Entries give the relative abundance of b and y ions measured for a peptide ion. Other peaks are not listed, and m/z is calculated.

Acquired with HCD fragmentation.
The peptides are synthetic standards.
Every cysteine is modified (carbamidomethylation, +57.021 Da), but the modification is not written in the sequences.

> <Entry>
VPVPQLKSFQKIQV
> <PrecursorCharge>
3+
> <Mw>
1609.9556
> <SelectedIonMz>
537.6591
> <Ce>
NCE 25
# M/Z	height	label
1315.773	1	y11
1090.662	1	y9
977.578	1	y8
849.483	2	y7
756.451	34	y13++
747.446	1	b13++
707.924	20	y12++
683.416	2	b12++
658.390	100	y11++
634.392	2	b6
626.874	1	b11++
615.382	2	y5
609.864	1	y10++
562.827	1	b10++
545.835	1	y9++
521.308	1	b5
489.293	1	y8++
487.324	1	y4
425.245	1	y7++
393.250	1	b4
381.729	1	y6++
359.229	1	y3
296.197	11	b3
246.145	4	y2
197.128	31	b2
118.086	1	y1
$$$$

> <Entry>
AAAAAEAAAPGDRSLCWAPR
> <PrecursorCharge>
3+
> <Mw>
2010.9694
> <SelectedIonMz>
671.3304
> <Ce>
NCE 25
# M/Z	height	label
970.973	2	y19++
935.455	24	y18++
899.936	41	y17++
864.418	94	y16++
828.899	100	y15++
764.378	90	y14++
728.859	82	y13++
698.347	5	b9
693.341	54	y12++
689.319	1	y5
662.336	3	b15++
657.822	64	y11++
627.310	12	b8
609.296	3	y10++
580.785	1	y9++
556.273	18	b7
529.288	2	y4
523.272	5	y8++
485.235	20	b6
356.193	23	b5
343.209	1	y3
285.156	43	b4
272.172	1	y2
214.119	54	b3
175.119	2	y1
143.081	27	b2
$$$$

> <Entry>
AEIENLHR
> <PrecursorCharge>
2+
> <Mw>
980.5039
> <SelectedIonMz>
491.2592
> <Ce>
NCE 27
# M/Z	height	label
910.474	3	y7
807.400	5	b7
781.432	82	y6
670.341	4	b6
668.347	91	y5
557.257	4	b5
539.305	50	y4
455.741	22	y7++
443.214	4	b4
425.262	14	y3
391.219	100	y6++
334.677	6	y5++
314.171	14	b3
312.178	26	y2
270.156	2	y4++
201.087	82	b2
175.119	24	y1
$$$$

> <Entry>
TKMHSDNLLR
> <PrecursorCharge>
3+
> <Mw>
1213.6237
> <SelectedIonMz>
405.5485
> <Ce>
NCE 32
# M/Z	height	label
985.488	9	y8
927.435	1	b8
854.448	26	y7
814.351	3	b7
717.389	100	y6
630.357	38	y5
557.295	16	y9++
515.330	68	y4
498.249	8	b4
493.248	24	y8++
427.728	69	y7++
401.287	35	y3
361.190	4	b3
350.658	7	b6++
293.144	3	b5++
288.203	57	y2
249.628	6	b4++
230.150	9	b2
201.147	1	y3++
181.099	2	b3++
175.119	72	y1
$$$$

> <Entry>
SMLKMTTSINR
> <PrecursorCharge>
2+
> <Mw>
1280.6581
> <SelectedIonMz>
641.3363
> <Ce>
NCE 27
# M/Z	height	label
1063.593	15	y9
950.509	37	y8
822.414	100	y7
691.373	52	y6
597.820	5	y10++
591.299	16	b5
590.326	15	y5
532.300	37	y9++
489.278	7	y4
475.758	38	y8++
460.259	7	b4
402.246	2	y3
332.164	12	b3
289.162	2	y2
219.080	36	b2
175.119	5	y1
$$$$

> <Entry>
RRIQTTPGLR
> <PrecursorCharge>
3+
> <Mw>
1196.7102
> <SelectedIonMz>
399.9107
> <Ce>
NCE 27
# M/Z	height	label
910.522	1	b8
885.515	2	y8
772.431	3	y7
644.373	10	y6
543.325	10	y5
521.312	24	y9++
512.307	60	b9++
455.764	64	b8++
442.277	100	y4
426.294	5	b3
378.727	12	b6++
345.224	7	y3
328.204	6	b5++
277.680	4	b4++
272.166	1	y5++
221.642	21	y4++
213.650	1	b3++
175.119	36	y1
157.108	6	b2++
$$$$

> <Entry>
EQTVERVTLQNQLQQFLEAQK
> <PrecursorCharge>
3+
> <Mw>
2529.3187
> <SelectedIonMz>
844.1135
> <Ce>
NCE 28
# M/Z	height	label
1539.812	11	b13
1474.765	3	y12
1426.729	13	b12
1346.706	23	y11
1298.670	24	b11
1232.663	11	y10
1184.627	38	b10
1137.116	50	y19++
1104.605	69	y9
1086.592	15	y18++
1056.568	43	b9
1037.058	18	y17++
1028.545	14	b17++
991.521	100	y8
972.537	10	y16++
972.003	5	b16++
943.484	33	b8
898.469	9	b15++
863.462	75	y7
844.952	40	y14++
842.437	20	b7
834.439	5	b14++
794.428	4	y13++
770.410	15	b13++
743.368	12	b6
735.404	62	y6
713.868	32	b12++
649.839	21	b11++
592.817	9	b10++
588.335	50	y5
552.806	4	y9++
496.264	4	y8++
475.251	64	y4
472.246	14	b8++
458.225	7	b4
359.156	9	b3
346.208	63	y3
275.171	20	y2
258.108	32	b2
147.113	33	y1
$$$$